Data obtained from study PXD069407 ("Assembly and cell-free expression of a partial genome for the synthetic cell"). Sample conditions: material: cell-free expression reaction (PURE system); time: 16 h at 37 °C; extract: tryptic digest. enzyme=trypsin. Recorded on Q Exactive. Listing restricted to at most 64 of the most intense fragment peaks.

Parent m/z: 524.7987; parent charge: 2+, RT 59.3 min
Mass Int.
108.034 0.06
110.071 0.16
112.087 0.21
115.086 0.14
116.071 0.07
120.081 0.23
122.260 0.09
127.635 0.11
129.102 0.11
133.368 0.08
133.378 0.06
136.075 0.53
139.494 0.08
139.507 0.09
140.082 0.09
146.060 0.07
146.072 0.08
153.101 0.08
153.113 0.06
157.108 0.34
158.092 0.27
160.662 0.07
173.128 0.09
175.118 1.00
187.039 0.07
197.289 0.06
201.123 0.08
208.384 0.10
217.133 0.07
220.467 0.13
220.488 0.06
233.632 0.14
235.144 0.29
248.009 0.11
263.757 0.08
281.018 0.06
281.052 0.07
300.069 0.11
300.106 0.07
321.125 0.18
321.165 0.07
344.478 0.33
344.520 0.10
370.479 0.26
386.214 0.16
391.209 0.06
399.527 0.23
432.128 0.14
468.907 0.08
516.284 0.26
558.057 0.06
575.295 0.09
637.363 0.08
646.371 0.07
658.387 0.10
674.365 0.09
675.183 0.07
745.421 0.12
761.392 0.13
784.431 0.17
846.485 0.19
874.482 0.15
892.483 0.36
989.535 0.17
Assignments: 175.118: y1 +R, 658.387: y6, 745.421: y7 +S, 892.483: y8 +F, 391.209: b3 +RFS, 575.295: b5 +PS, 674.365: b6 +V, 761.392: b7 +S, 874.482: b8 +L, 157.108: y1-H2O, 158.092: y1-NH3, 646.371: a6, 846.485: a8, 516.284: p-NH3^2+, 112.087: R-NH3 immonium, 120.081: F immonium
Putative peptide: RFSPSVSLR (99%)
Mods: none
Formula: C46H77N15O13
Theoretical neutral mass: 1047.5825 Da
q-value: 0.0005
From protein: Glycerol-3-phosphate acyltransferase (plsB, P58130)
Position in protein: 166-174
Precursor neutral mass: 1047.583 Da
Termini: one end was not made by the enzyme
Order taken from the database: P4-S5